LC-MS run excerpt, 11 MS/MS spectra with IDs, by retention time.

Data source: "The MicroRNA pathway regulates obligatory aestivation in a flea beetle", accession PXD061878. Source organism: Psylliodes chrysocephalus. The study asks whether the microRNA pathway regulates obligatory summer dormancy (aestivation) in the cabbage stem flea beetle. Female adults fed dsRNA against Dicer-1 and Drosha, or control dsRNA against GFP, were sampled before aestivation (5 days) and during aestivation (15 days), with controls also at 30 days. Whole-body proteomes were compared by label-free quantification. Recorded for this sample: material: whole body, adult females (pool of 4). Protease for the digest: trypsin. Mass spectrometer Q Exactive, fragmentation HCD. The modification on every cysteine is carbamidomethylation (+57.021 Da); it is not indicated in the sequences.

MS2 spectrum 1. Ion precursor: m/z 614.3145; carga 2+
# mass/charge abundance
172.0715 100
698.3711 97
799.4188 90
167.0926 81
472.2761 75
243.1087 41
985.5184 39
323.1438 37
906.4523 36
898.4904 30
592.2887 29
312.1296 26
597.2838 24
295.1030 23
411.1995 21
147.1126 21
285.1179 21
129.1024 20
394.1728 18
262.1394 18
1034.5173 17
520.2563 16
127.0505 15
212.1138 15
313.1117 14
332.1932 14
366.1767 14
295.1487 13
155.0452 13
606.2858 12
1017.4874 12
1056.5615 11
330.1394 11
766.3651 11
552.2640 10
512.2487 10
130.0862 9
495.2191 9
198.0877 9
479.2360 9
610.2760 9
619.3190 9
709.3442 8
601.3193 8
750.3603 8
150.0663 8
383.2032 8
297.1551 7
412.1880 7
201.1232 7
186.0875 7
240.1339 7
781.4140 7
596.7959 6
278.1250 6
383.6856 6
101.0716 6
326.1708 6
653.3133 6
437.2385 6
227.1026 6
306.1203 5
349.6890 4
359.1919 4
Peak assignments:
ion	m/z
y1 +K	147.1126
y2 +D	262.1394
y4 +PI	472.2761
y5 +E	601.3193
y6 +P	698.3711
y6(2+)	349.6890
y7 +T	799.4188
y8 +V	898.4904
y9 +S	985.5184
y10 +A	1056.5615
b2 +GN	172.0715
b3 +A	243.1087
b4 +S	330.1394
y1-H2O	129.1024
y1-NH3	130.0862
y7-H2O	781.4140
b2-NH3	155.0452
b4-H2O	312.1296
b4-NH3	313.1117
b5-H2O	411.1995
b6-H2O	512.2487
internal-NA	186.0875
internal-VT	201.1232
internal-PE	227.1026
internal-PID	326.1708
internal-ASVT	359.1919
internal-PEPI	437.2385
internal-PEPID	552.2640
ID: GNASVTPEPIDK (99%)
Chemical formula: C52H86N14O20
Mass error: +0.1 ppm

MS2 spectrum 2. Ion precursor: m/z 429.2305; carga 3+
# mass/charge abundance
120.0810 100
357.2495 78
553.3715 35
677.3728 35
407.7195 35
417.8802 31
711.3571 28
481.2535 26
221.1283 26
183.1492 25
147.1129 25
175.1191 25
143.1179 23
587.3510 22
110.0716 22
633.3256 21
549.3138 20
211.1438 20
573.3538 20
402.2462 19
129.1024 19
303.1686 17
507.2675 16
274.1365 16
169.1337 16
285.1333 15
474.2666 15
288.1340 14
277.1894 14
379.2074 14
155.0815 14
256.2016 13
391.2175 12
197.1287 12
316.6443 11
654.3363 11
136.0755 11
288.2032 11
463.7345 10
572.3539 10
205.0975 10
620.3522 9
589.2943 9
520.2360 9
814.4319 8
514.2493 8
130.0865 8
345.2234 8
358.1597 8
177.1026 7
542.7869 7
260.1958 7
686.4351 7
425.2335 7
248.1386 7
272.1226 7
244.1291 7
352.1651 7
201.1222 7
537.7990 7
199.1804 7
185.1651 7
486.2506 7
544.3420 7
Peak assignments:
ion	m/z
y1 +R	175.1191
y2 +L	288.2032
y3 +N	402.2462
y4 +F	549.3138
y5 +A	620.3522
y6 +G	677.3728
y7 +H	814.4319
y7(2+)	407.7195
y8(2+) +F	481.2535
y9(2+) +L	537.7990
y10(3+) +P	391.2175
H immonium	110.0716
F immonium	120.0810
ID: NPLFHGAFNLR (99%)
Chemical formula: C60H88N18O14
Mass error: -2.4 ppm

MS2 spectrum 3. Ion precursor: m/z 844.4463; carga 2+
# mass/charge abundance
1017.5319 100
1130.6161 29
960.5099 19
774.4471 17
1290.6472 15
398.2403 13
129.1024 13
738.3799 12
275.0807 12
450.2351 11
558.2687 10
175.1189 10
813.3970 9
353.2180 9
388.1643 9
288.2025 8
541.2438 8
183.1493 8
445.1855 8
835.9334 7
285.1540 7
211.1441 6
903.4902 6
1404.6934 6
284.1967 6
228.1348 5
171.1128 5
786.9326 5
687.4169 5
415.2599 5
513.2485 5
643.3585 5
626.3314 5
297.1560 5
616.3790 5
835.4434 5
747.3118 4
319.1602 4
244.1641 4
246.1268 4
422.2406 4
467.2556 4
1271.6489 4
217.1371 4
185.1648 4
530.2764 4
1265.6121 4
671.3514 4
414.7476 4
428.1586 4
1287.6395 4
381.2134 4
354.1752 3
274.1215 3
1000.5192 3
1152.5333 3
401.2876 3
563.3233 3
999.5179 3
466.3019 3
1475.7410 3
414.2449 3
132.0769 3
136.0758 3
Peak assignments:
ion	m/z
y1 +R	175.1189
y2 +L	288.2025
y3 +I	401.2876
y5 +NT	616.3790
y6 +A	687.4169
y7 +S	774.4471
y8 +E	903.4902
y9 +G	960.5099
y10 +G	1017.5319
y11 +I	1130.6161
y12 +C	1290.6472
y13 +N	1404.6934
b2 +LG	171.1128
b3 +L	284.1967
b4 +N	398.2403
b5 +C	558.2687
b6 +I	671.3514
y10-H2O	999.5179
b4-NH3	381.2134
b5-NH3	541.2438
a5	530.2764
a6	643.3585
precursor-H2O(2+)	835.4434
precursor-NH3(2+)	835.9334
internal-LN	228.1348
internal-CI-CO	246.1268
internal-CI	274.1215
internal-NC	275.0807
internal-GLN	285.1540
internal-LNC	388.1643
internal-GLNC	445.1855
y10-H2O M+1	1000.5192
ID: LGLNCIGGESANTILR (99%)
Chemical formula: C70H122N22O24S
Mass error: +3.4 ppm

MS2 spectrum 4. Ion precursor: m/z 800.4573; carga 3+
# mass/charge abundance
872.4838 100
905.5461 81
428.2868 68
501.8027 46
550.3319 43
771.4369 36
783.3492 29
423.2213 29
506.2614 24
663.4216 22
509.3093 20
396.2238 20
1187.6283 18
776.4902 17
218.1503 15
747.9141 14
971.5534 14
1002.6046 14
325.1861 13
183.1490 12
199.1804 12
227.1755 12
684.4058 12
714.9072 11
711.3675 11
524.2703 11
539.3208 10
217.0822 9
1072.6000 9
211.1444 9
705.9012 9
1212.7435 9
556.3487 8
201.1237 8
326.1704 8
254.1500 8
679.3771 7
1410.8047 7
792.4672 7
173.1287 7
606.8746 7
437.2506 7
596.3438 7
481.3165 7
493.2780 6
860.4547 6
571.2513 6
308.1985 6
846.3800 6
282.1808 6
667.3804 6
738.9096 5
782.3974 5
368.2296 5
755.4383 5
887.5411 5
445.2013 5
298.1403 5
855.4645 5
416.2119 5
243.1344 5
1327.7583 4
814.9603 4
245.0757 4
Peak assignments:
ion	m/z
y2 +AK	218.1503
y4 +PL	428.2868
y5 +Q	556.3487
y6 +Q	684.4058
y7 +S	771.4369
y8 +T	872.4838
y9 +V	971.5534
y10 +T	1072.6000
y11 +D	1187.6283
y14(2+) +PPI	747.9141
b2 +IL	227.1755
b5 +SVH	550.3319
b6 +I	663.4216
b8 +IE	905.5461
b9 +P	1002.6046
b9(2+)	501.8027
b11 +PI	1212.7435
b11(2+)	606.8746
b12 +D	1327.7583
b13(2+) +T	714.9072
b15(2+) +VT	814.9603
y2-NH3	201.1237
y5-NH3	539.3208
y6-NH3	667.3804
y8-NH3	855.4645
y14-H2O(2+)	738.9096
y16-NH3(2+)	860.4547
b8-H2O	887.5411
b13-H2O	1410.8047
b13-H2O(2+)	705.9012
b14-H2O(2+)	755.4383
a2	199.1804
internal-PI-CO	183.1490
internal-PI	211.1444
internal-DT	217.0822
internal-IE	243.1344
internal-PLA	282.1808
internal-PPI	308.1985
internal-PID	326.1704
internal-VTSQ	416.2119
internal-PPID	423.2213
internal-LSVH	437.2506
internal-TSQQ	445.2013
internal-HIIE	493.2780
internal-PPIDT	524.2703
ID: ILSVHIIEPPIDTVTSQQPLAK (99%)
Chemical formula: C109H183N27O33
Mass error: +1.2 ppm

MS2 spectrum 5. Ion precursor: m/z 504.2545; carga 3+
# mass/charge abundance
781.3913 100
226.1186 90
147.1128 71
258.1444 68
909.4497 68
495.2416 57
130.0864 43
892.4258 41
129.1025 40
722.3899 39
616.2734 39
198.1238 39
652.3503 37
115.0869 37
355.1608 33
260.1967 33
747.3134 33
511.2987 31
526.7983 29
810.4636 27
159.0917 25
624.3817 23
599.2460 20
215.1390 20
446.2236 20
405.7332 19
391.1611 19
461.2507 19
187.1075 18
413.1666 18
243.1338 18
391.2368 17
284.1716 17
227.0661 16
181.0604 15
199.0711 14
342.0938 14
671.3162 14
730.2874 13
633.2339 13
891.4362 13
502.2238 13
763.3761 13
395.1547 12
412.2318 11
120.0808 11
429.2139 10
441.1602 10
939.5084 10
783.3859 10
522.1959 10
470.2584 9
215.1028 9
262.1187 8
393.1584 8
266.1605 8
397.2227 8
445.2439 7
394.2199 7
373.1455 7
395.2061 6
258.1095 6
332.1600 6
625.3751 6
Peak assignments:
ion	m/z
y1 +K	147.1128
y2 +H	284.1716
y3 +Q	412.2318
y4 +V	511.2987
y5 +L	624.3817
y6 +W	810.4636
y6(2+)	405.7332
y7 +E	939.5084
y7(2+)	470.2584
y8(2+) +L	526.7983
y1-H2O	129.1025
y1-NH3	130.0864
y2-H2O	266.1605
y3-H2O	394.2199
y3-NH3	395.2061
y6-NH3(2+)	397.2227
y7-H2O(2+)	461.2507
b2-H2O	227.0661
b3-H2O	342.0938
b4-H2O	441.1602
internal-LEW	429.2139
W immonium	159.0917
ID: EDDVLEWLVQHK (99%)
Chemical formula: C68H103N17O22
Mass error: -3.1 ppm

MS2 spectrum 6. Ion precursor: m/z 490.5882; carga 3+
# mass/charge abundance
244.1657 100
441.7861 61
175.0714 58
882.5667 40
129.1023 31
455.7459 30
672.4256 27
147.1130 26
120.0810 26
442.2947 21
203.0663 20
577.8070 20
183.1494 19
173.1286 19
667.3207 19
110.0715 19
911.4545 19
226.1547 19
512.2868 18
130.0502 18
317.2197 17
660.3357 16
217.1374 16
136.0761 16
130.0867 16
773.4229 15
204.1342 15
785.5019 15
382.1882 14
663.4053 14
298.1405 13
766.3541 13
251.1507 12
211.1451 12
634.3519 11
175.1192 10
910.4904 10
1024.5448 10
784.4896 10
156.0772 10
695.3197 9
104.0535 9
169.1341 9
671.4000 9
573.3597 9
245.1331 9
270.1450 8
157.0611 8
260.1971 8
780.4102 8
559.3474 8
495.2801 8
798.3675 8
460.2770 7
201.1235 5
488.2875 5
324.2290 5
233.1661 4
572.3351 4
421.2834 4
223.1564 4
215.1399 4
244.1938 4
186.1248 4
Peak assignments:
ion	m/z
y1 +K	147.1130
y2 +P	244.1657
y4 +MI	488.2875
y6 +GD	660.3357
y7 +L	773.4229
y8 +H	910.4904
y8(2+)	455.7459
y9(2+) +L	512.2868
y10(2+) +M	577.8070
y11(2+) +L	634.3519
b2 +DS	203.0663
y1-H2O	129.1023
y1-NH3	130.0867
y2-H2O	226.1547
b3-H2O	298.1405
a2	175.0714
internal-MLH	382.1882
M immonium	104.0535
H immonium	110.0715
ID: DSLMLHLGDMIPK (99%)
Chemical formula: C64H108N16O19S2
Mass error: +0.7 ppm

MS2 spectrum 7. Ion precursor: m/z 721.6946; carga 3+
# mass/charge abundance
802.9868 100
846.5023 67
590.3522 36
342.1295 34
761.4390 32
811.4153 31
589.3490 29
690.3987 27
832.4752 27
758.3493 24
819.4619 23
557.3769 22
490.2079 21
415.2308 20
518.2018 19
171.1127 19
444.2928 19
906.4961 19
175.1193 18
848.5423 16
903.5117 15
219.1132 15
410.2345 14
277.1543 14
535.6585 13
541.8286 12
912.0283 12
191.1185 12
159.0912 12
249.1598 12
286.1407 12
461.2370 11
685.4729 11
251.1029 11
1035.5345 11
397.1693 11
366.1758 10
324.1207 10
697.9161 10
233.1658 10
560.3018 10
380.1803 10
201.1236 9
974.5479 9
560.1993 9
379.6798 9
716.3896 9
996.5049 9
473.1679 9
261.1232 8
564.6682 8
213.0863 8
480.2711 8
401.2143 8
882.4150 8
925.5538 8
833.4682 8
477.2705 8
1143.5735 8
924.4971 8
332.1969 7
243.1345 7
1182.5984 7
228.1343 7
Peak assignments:
ion	m/z
y1 +R	175.1193
y5	589.3490
y6 +T	690.3987
y7 +A	761.4390
y8 +A	832.4752
y9 +A	903.5117
y10 +A	974.5479
b2 +AF	219.1132
b3 +I	332.1969
b4 +E	461.2370
b5 +V	560.3018
a2	191.1185
ID: AFIEVNEEGAEAAAATGMLIR (99%)
Chemical formula: C93H151N25O32S
Mass error: -2.7 ppm

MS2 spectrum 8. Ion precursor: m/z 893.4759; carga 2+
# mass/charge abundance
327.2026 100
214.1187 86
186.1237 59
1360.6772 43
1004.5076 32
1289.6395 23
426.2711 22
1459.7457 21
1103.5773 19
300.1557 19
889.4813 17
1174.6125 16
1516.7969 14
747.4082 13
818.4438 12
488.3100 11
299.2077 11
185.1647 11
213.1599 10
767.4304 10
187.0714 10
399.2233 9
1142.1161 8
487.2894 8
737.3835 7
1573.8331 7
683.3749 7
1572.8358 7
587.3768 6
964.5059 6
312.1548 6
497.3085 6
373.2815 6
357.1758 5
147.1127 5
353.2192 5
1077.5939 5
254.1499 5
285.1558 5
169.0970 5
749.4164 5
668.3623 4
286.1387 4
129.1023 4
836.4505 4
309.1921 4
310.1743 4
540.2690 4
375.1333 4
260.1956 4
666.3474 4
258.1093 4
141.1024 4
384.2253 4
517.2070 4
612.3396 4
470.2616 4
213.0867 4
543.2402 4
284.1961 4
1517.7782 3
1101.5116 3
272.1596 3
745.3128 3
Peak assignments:
ion	m/z
y1 +K	147.1127
y2 +L	260.1956
y3 +L	373.2815
y4 +D	488.3100
y5 +V	587.3768
y6 +C	747.4082
y7 +A	818.4438
y8 +A	889.4813
y9 +D	1004.5076
y10 +V	1103.5773
y11 +A	1174.6125
y12 +D	1289.6395
y13 +A	1360.6772
y14 +V	1459.7457
y15 +L	1572.8358
y16(2+) +V	836.4505
b2 +NV	214.1187
b3 +L	327.2026
b4 +V	426.2711
b5 +A	497.3085
b6 +D	612.3396
b7 +A	683.3749
y1-H2O	129.1023
b3-H2O	309.1921
b3-NH3	310.1743
b7-NH3	666.3474
a2	186.1237
a3	299.2077
internal-VL-CO	185.1647
internal-AD	187.0714
internal-VL	213.1599
internal-ADA	258.1093
internal-LVA	284.1961
internal-VAD	286.1387
internal-VADA	357.1758
internal-CVD	375.1333
internal-LVAD	399.2233
y15 M+1	1573.8331
ID: NVLVADAVDAACVDLLK (99%)
Chemical formula: C77H132N20O26S
Mass error: +1.7 ppm

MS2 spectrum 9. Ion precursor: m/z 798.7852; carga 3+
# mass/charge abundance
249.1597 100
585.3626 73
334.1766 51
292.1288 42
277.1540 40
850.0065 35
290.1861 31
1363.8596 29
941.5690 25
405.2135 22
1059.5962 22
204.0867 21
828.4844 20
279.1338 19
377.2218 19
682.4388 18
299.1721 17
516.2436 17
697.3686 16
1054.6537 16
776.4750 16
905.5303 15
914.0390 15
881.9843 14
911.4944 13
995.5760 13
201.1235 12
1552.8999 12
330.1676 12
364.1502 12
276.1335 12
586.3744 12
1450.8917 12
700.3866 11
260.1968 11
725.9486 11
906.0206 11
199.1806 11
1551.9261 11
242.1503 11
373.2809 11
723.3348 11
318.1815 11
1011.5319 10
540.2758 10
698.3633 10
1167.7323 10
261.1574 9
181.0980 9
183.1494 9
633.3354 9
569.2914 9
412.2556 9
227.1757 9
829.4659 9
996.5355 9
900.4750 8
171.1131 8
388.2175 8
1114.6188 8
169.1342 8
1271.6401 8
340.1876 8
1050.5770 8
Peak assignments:
ion	m/z
y2 +IK	260.1968
y3 +L	373.2809
y5 +PD	585.3626
y6 +D	700.3866
y7 +K	828.4844
y8 +I	941.5690
y9 +I	1054.6537
y10 +L	1167.7323
y12 +PV	1363.8596
y12(2+)	682.4388
y13 +S	1450.8917
y13(2+)	725.9486
y14 +T	1551.9261
y14(2+)	776.4750
y15(2+) +F	850.0065
y16(2+) +Q	914.0390
y17(2+) +Y	995.5760
y19(2+) +GA	1059.5962
b2 +YL	277.1540
b3 +G	334.1766
b4 +A	405.2135
b18(2+)	1011.5319
y16-NH3(2+)	905.5303
a2	249.1597
a4	377.2218
internal-LG	171.1131
internal-LI-CO	199.1806
internal-LI	227.1757
internal-LGA	242.1503
internal-QF	276.1335
internal-YQ	292.1288
ID: YLGAYQFTSPVLIIKDPDLIK (99%)
Chemical formula: C115H180N24O31
Mass error: +3.8 ppm

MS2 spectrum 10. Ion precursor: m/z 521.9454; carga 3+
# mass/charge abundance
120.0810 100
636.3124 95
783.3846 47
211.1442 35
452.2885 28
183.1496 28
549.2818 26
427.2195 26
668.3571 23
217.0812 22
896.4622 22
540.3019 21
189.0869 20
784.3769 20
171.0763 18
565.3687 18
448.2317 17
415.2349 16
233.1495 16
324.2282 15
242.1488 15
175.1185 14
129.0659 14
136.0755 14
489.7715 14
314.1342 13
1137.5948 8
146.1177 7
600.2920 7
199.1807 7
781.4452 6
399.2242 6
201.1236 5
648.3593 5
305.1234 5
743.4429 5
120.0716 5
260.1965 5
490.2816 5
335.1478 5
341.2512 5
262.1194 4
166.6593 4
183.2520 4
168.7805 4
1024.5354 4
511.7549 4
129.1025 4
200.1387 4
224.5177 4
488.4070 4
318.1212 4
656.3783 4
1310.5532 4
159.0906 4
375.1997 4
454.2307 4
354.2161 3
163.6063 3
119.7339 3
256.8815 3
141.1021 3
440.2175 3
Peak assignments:
ion	m/z
y1 +R	175.1185
y2 +C	335.1478
y3 +L	448.2317
y4 +T	549.2818
y5 +S	636.3124
y6 +F	783.3846
y7 +I	896.4622
y8 +Q	1024.5354
y9 +I	1137.5948
b2 +TD	217.0812
b3 +P	314.1342
b4 +I	427.2195
b5 +I	540.3019
b6 +Q	668.3571
b7 +I	781.4452
y2-NH3	318.1212
y7-NH3(2+)	440.2175
a2	189.0869
a4	399.2242
internal-PI-CO	183.1496
internal-PI	211.1442
internal-IQ	242.1488
internal-PII	324.2282
internal-PIIQ	452.2885
internal-PIIQI	565.3687
F immonium	120.0810
ID: TDPIIQIFSTLCR (99%)
Chemical formula: C69H114N18O21S
Mass error: +1.1 ppm

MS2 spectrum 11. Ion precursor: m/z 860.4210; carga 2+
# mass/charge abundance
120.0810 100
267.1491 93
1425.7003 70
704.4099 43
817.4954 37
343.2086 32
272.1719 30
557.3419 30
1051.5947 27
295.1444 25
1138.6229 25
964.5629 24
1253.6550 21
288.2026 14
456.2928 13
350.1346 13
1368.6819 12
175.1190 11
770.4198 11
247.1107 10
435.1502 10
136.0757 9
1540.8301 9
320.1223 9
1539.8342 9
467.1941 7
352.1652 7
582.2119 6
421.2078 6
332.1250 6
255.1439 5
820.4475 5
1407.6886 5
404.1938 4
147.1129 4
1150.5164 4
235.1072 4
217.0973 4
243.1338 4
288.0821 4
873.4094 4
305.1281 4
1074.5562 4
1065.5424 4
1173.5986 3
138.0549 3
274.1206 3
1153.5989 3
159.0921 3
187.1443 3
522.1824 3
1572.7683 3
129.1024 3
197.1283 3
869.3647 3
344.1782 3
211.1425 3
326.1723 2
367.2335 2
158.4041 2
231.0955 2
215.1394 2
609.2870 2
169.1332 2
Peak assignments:
ion	m/z
y1 +R	175.1190
y2 +P	272.1719
y3 +A	343.2086
y4 +L	456.2928
y5 +T	557.3419
y6 +F	704.4099
y7 +L	817.4954
y8 +F	964.5629
y9 +S	1051.5947
y10 +S	1138.6229
y11 +D	1253.6550
y12 +D	1368.6819
y13 +G	1425.7003
y14 +F	1572.7683
b2 +FF	295.1444
b3 +G	352.1652
b4 +D	467.1941
y2-NH3	255.1439
y13-H2O	1407.6886
a2	267.1491
internal-TL-CO	187.1443
internal-TL-H2O	197.1283
internal-TL	215.1394
internal-SF-H2O	217.0973
internal-SF	235.1072
internal-GDD	288.0821
internal-FGD	320.1223
internal-FGDD	435.1502
F immonium	120.0810
ID: FFGDDSSFLFTLAPR (99%)
Chemical formula: C82H114N18O23
Mass error: -1.7 ppm